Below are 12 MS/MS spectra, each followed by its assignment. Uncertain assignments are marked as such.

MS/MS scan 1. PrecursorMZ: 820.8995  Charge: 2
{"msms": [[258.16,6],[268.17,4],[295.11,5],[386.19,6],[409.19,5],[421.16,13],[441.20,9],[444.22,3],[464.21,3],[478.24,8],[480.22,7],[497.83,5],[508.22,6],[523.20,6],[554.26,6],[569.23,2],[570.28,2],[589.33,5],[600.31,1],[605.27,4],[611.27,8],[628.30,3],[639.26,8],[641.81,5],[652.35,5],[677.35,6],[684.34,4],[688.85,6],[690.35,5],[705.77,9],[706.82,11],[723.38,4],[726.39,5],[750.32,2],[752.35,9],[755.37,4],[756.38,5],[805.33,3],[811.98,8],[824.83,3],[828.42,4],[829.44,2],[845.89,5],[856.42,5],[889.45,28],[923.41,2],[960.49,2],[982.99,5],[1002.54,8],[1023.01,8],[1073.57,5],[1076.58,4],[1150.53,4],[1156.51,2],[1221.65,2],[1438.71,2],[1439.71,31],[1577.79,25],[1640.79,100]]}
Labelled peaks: 589.33 (y6) | 726.39 (y7) | 889.45 (y8) | 1002.54 (y9) | 1073.57 (y10) | 684.34 (y12++) | 1438.71 (y13) | 755.37 (y14++) | 421.16 (b4) | 639.26 (b6) | 752.35 (b7) | 652.35 (y12-CH4SO++) | 723.38 (y14-CH4SO++) | 611.27 (a6) | 1640.79 (parent)
Suggested sequence: MAAM(+15.99)FAIYHGSQGLK (very strong)
PTMs: oxidation on M4; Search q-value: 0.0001; Precursor neutral mass: 1639.784 Da

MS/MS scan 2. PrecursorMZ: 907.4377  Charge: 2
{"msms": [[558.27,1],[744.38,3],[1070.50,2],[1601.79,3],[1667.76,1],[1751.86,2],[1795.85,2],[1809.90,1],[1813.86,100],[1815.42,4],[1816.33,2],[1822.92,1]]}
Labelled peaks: 744.38 (y6) | 1601.79 (y12) | 1070.50 (b8) | 1667.76 (b13) | 1813.86 (parent)
Suggested sequence: PDLYFYRDPEEIEK (weak)
Precursor neutral mass: 1812.861 Da

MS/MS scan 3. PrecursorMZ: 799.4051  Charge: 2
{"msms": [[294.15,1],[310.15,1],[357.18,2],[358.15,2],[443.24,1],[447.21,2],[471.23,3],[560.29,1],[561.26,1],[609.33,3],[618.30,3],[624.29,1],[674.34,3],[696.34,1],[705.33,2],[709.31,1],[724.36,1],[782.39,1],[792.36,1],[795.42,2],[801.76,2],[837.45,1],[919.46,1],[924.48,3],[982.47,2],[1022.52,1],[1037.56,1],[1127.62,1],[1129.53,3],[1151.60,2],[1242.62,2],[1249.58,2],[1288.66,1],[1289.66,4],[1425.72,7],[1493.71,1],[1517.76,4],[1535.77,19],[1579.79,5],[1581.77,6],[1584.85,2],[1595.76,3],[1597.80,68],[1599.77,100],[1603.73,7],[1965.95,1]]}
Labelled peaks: 609.33 (y5) | 724.36 (y6) | 837.45 (y7) | 924.48 (y8) | 1037.56 (y9) | 1151.60 (y10) | 1288.66 (y11) | 1425.72 (y12) | 310.15 (b3) | 447.21 (b4) | 561.26 (b5) | 674.34 (b6) | 1597.80 (parent)
Suggested sequence: ATHHNLSLDIFSSR (strong)
PTMs: none; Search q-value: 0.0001; Precursor neutral mass: 1596.796 Da

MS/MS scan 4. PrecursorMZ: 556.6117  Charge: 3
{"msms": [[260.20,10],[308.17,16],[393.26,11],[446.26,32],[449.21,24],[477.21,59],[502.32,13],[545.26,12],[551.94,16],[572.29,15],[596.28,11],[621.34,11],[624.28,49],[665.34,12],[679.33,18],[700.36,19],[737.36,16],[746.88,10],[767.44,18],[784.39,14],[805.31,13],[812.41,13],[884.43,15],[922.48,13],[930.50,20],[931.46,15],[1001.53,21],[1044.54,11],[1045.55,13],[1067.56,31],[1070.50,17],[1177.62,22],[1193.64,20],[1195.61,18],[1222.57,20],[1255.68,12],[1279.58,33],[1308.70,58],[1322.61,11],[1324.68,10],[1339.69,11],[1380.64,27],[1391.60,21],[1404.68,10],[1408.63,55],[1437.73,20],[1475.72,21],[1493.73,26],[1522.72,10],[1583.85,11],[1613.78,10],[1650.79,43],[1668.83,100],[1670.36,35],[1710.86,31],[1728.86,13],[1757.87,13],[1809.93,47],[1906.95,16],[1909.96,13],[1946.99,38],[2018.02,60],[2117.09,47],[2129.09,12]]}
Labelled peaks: 260.20 (y2) | 446.26 (y4) | 784.39 (y7) | 931.46 (y8) | 1044.54 (y9) | 477.21 (b4) | 624.28 (b5) | 737.36 (b6) | 884.43 (b7) | 1222.57 (b10) | 1279.58 (b11) | 1408.63 (b12) | 1391.60 (b12-NH3) | 449.21 (a4) | 596.28 (a5) | 1380.64 (a12)
Suggested sequence: (-18.01)-EDLHFLFSNHGEIK (weak)
Precursor neutral mass: 1666.813 Da

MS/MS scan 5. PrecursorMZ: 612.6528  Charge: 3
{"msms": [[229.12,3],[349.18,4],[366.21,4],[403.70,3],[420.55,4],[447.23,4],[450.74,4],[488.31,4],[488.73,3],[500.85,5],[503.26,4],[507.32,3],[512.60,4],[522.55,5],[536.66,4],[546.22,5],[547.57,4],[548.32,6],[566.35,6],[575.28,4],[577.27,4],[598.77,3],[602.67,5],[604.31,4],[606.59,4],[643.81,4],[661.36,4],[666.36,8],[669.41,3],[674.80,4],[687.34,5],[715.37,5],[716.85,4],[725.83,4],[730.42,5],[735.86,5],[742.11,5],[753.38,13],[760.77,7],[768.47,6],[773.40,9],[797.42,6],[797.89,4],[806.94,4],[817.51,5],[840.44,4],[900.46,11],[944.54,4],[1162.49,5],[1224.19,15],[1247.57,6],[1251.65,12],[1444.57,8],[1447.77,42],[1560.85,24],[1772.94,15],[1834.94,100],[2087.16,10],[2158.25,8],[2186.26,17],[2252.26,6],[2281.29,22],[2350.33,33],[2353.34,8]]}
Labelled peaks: 349.18 (y3) | 666.36 (y6) | 753.38 (y7) | 900.46 (y8) | 1251.65 (y11) | 1447.77 (y13) | 1560.85 (y14) | 548.32 (int. PVTHL)
Suggested sequence: M(+15.99)QLPVTHLFSFGLSSR (moderate)
Precursor neutral mass: 1834.937 Da

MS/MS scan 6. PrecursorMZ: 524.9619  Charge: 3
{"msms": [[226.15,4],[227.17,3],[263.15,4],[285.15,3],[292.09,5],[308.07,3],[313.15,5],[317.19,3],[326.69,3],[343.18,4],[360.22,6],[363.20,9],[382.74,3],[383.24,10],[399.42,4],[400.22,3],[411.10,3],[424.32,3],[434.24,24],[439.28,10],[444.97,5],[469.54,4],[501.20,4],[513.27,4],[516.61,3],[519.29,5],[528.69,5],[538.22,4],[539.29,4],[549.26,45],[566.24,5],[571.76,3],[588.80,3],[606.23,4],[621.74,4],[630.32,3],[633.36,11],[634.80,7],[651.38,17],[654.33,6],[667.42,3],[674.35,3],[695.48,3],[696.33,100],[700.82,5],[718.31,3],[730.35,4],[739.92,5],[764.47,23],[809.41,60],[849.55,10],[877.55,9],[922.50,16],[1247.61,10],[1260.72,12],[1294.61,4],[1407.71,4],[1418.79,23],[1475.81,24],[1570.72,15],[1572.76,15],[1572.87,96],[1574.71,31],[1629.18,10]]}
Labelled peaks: -
Suggested sequence: unidentified
Precursor neutral mass: 1571.864 Da

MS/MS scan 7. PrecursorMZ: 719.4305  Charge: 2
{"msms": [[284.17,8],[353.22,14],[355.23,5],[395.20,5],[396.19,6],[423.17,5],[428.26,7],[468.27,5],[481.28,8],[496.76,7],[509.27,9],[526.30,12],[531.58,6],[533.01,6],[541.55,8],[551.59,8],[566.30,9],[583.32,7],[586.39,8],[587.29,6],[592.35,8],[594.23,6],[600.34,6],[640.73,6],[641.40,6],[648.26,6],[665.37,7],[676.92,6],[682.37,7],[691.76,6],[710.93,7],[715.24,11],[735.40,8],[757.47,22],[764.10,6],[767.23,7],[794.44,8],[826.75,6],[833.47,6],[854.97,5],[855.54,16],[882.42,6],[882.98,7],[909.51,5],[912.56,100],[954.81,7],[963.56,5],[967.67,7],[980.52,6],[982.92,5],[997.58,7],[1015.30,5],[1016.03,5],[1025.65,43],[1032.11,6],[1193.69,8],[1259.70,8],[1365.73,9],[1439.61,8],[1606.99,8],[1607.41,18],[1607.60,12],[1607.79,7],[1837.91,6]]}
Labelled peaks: 855.54 (y8) | 912.56 (y9) | 1025.65 (y10) | 526.30 (b6) | 583.32 (b7) | 1193.69 (y12-NH3) | 395.20 (b5-H2O) | 396.19 (b5-NH3) | 509.27 (b6-NH3) | 566.30 (b7-NH3) | 665.37 (b8-NH3) | 710.93 (parent-NH3++)
Suggested sequence: GGLGQLGVGLANLLR (weak)
Precursor neutral mass: 1436.846 Da

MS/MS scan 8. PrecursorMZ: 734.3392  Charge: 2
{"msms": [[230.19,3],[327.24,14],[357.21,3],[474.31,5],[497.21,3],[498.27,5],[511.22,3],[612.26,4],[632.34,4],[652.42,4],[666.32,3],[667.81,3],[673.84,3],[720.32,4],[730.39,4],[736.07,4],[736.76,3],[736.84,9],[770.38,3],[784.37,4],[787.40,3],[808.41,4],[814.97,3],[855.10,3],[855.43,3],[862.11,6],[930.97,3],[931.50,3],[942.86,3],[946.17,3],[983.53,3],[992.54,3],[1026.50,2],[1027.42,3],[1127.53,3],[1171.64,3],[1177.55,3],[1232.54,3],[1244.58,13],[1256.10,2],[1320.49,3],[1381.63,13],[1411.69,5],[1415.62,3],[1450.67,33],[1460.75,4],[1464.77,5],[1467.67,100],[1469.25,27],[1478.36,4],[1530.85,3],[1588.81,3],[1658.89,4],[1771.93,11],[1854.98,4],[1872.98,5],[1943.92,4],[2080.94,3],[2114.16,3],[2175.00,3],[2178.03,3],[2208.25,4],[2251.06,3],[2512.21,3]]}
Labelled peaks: 498.27 (y4) | 808.41 (y6) | 497.21 (b5) | 1027.42 (b9) | 1467.67 (parent)
Suggested sequence: SHSNAYFYGFFK (weak)
Precursor neutral mass: 1466.664 Da

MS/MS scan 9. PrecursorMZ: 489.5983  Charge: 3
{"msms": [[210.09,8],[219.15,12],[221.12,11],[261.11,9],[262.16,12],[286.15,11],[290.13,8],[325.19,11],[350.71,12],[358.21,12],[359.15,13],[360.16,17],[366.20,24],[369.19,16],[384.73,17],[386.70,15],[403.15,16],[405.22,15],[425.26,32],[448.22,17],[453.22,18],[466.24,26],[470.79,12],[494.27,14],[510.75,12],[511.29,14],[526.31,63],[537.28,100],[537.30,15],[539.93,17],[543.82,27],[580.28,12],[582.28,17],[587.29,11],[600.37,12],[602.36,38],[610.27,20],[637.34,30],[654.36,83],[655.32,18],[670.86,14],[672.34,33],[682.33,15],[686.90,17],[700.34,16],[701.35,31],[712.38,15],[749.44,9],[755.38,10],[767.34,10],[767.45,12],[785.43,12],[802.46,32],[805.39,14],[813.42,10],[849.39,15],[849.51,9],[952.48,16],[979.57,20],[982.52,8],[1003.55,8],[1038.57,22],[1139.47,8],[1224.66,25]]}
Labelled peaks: 425.26 (y3) | 526.31 (y4) | 654.36 (y5) | 767.45 (y6) | 466.24 (b4) | 537.28 (b5) | 700.34 (b6) | 813.42 (b7) | 637.34 (y5-NH3) | 749.44 (y6-H2O) | 448.22 (b4-H2O) | 682.33 (b6-H2O) | 785.43 (a7) | 405.22 (int. YLQ)
Suggested sequence: HNLTAYLQTLHR (very strong)
PTMs: none; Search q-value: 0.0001; Precursor neutral mass: 1465.773 Da

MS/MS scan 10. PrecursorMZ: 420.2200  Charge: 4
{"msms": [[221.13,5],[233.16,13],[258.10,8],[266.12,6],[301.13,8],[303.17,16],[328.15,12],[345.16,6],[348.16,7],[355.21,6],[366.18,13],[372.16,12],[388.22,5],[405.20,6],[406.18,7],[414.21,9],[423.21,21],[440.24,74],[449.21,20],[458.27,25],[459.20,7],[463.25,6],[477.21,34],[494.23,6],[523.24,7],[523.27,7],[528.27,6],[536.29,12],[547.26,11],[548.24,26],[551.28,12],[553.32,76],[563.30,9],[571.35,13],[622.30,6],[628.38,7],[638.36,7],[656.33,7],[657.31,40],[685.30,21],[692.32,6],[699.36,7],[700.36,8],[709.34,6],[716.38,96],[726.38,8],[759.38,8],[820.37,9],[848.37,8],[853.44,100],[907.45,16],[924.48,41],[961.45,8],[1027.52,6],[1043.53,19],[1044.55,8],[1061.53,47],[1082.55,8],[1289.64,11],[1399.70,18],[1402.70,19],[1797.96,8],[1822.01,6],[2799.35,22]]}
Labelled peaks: 303.17 (y2) | 440.24 (y3) | 553.32 (y4) | 716.38 (y5) | 853.44 (y6) | 924.48 (y7) | 1061.53 (y8) | 1289.64 (y10) | 423.21 (y3-NH3) | 536.29 (y4-NH3) | 699.36 (y5-NH3) | 907.45 (y7-NH3) | 1399.70 (y11-H2O) | 700.36 (y11-H2O++) | 233.16 (a2) | 266.12 (int. HQ) | 301.13 (int. HY) | 348.16 (int. EVH-H2O) | 366.18 (int. EVH) | 372.16 (int. AHY) | 414.21 (int. HYL) | 494.23 (int. QEVH)
Suggested sequence: FIQEVHAHYLHQR (very strong)
PTMs: none; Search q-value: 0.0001; Precursor neutral mass: 1676.851 Da

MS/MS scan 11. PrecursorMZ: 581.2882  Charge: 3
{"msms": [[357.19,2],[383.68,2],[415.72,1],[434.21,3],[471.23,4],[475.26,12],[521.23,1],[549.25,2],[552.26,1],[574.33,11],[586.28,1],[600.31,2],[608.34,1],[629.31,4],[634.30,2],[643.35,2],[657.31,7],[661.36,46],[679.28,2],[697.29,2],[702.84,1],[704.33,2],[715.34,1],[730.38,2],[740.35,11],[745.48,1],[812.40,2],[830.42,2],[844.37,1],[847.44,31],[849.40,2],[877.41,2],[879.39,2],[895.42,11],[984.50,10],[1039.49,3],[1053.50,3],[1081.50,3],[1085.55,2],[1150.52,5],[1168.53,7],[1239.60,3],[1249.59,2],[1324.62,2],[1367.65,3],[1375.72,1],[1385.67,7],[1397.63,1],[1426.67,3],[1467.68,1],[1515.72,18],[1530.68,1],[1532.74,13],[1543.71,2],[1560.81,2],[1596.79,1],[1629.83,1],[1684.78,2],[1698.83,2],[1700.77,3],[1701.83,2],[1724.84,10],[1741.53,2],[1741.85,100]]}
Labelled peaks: -
Suggested sequence: no confident match
Precursor neutral mass: 1740.843 Da

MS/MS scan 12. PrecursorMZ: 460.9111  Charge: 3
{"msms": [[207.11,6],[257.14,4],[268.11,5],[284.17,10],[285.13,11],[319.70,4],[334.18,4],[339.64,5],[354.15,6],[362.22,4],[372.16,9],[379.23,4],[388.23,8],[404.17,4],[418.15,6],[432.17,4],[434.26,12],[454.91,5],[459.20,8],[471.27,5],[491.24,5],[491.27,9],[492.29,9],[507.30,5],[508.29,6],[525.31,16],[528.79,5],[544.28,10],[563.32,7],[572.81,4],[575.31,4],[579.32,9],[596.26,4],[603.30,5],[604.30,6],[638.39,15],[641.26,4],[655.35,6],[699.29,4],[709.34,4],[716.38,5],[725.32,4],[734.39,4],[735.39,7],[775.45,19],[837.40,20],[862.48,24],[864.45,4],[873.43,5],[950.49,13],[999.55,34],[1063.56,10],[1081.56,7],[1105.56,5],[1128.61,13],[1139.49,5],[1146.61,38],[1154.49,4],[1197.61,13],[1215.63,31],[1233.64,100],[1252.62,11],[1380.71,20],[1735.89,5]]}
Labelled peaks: 284.17 (y2) | 525.31 (y4) | 638.39 (y5) | 319.70 (y5++) | 775.45 (y6) | 388.23 (y6++) | 1233.64 (y10) | 372.16 (b6++) | 507.30 (y4-H2O) | 508.29 (y4-NH3) | 1215.63 (y10-H2O) | 725.32 (b6-H2O) | 454.91 (parent-H2O+++) | 1380.71 (parent) | 459.20 (int. TYHG) | 492.29 (int. HLQI)
Suggested sequence: FTYHGHLQIHK (very strong)
PTMs: none; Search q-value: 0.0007; Precursor neutral mass: 1379.711 Da

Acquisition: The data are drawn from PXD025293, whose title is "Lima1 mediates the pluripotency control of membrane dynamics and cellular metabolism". organism=Mus musculus. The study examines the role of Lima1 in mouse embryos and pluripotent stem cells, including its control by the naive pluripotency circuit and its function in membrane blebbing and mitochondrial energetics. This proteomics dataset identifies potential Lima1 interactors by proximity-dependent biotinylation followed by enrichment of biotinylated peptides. Proximity-biotinylated lysates (1 mg) digested with LysC/trypsin; biotinylated peptides enriched with anti-biotin antibody beads; C18 Stage tips; nanoElute C18 90 min gradient; timsTOF Pro positive mode PASEF. Enzyme used for proteolysis: trypsin. MS/MS acquired on timsTOF Pro. Peaks come from MaxQuant's processed lists, in which most multiply charged fragments are given as 1+.